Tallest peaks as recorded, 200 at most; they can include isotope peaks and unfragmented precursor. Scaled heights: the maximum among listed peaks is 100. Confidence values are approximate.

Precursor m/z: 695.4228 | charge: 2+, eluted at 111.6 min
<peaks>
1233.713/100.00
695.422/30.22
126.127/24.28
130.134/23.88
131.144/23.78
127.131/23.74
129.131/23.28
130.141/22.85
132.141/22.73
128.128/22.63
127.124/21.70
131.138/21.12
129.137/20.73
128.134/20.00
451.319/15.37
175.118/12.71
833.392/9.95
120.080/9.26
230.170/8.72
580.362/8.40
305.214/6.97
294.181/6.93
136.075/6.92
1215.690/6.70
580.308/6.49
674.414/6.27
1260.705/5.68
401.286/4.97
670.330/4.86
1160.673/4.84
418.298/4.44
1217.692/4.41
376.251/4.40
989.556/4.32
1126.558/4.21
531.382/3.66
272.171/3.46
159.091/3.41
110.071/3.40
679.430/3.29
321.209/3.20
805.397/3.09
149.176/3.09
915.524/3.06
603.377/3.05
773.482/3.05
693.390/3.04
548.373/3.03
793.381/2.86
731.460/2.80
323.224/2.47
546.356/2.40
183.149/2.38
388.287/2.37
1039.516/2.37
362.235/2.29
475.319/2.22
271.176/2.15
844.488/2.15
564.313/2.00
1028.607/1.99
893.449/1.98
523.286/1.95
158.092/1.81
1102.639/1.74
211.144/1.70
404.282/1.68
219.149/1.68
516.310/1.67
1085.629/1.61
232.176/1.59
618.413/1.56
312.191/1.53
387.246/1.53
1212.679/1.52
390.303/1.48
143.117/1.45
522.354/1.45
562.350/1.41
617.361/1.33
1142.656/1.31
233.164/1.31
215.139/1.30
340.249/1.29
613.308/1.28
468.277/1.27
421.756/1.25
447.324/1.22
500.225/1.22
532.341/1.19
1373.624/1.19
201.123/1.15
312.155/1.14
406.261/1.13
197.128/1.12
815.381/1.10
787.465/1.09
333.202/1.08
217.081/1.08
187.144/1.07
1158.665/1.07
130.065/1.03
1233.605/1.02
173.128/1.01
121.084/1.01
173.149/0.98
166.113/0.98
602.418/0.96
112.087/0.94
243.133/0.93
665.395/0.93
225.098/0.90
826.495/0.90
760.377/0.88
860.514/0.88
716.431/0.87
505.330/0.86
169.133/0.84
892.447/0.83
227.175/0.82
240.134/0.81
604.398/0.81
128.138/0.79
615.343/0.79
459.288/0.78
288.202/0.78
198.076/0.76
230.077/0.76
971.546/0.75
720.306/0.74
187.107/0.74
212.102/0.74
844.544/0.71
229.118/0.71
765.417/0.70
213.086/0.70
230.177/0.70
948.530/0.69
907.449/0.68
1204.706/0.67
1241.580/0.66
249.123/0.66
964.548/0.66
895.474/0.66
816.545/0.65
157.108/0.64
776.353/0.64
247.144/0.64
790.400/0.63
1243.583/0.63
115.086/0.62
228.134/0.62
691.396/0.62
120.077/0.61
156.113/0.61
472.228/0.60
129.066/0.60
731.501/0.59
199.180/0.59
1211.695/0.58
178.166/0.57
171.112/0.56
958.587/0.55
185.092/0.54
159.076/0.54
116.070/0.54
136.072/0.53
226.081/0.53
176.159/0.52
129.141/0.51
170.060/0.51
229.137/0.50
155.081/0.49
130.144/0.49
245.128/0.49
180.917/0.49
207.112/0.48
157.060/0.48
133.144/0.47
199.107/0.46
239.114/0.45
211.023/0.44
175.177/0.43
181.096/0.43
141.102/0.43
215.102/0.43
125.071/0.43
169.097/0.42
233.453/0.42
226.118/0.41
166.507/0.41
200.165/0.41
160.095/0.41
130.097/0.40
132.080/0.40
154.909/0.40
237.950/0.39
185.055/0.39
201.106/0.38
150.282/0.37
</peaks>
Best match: [+304.2071]-GLAGAVSELLR - 99%
Modifications: a TMTpro tag on the N-terminus; Elemental formula: C55[13C]7H109N15[15N]2O18; Theoretical neutral mass: 1388.8312 Da; Error: -0.1 ppm; Share of listed intensity explained: 50%; Cleavages seen: 10 of 10; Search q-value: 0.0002; From protein: Talin-1 (Tln1, P26039); Protein's organism: Mus musculus; Precursor neutral mass: 1388.831 Da; Order not shown by the fragments: none
Assigned peaks:
- 112.087: imm. R-NH3
- 126.127: reporter
- 127.124: reporter
- 127.131: reporter
- 128.128: reporter
- 128.134: reporter
- 128.138: reporter
- 129.131: reporter
- 129.137: reporter
- 129.141: reporter
- 130.134: reporter
- 130.141: reporter
- 130.144: reporter
- 131.138: reporter
- 131.144: reporter
- 132.141: reporter
- 133.144: reporter
- 157.108: y1-H2O
- 158.092: y1-NH3
- 175.118: y1
- 271.176: y2-NH3
- 288.202: y2
- 305.214: tag ion
- 362.235: b1
- 401.286: y3
- 447.324: a2
- 475.319: b2
- 546.356: b3
- 603.377: b4
- 617.361: y5
- 674.414: b5
- 695.422: precursor(2+)
- 716.431: y6
- 773.482: b6
- 787.465: y7
- 844.488: y8
- 860.514: b7
- 915.524: y9
- 971.546: b8-H2O
- 989.556: b8
- 1028.607: y10
- 1102.639: b9

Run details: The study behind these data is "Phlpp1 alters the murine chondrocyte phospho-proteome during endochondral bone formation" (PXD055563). The analysed material came from Mus musculus. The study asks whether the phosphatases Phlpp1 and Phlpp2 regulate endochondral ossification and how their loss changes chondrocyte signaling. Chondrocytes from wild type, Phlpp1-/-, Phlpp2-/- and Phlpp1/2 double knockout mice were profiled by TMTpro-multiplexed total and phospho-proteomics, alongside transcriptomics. Conditions of this sample: material: chondrocytes; extract: total protein (unenriched); fraction: 02. Protein digestion was performed with trypsin. The measurements were made on Orbitrap Fusion Lumos.